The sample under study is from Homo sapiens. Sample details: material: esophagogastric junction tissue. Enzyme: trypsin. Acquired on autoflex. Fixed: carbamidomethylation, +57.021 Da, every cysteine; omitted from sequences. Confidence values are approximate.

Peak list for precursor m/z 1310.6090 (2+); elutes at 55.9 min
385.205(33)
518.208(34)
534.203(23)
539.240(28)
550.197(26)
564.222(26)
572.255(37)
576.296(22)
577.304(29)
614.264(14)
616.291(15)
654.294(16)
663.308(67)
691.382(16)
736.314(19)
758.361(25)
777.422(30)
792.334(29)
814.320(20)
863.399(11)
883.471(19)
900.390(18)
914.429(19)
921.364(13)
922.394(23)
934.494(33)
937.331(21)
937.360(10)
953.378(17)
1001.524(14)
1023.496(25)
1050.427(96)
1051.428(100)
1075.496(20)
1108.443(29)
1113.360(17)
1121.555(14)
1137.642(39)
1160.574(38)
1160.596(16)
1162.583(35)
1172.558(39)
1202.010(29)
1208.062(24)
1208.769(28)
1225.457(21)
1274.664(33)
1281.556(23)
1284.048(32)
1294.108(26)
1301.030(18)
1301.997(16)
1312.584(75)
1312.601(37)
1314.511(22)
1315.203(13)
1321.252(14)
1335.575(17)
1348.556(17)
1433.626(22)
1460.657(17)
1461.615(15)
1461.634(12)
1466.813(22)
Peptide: IDDYGVEEEPAELPEGTSLTVDNK, 0.65; alternatively other, 0.35
Observed mass: 2619.203 Da
Peak annotations:
564.222 → b_5
576.296 → y_5
663.308 → b_6
792.334 → b_7
934.494 → y_9
1050.427 → b_9
1051.428 → b_9 13C
1160.574 → y_11
1460.657 → b_13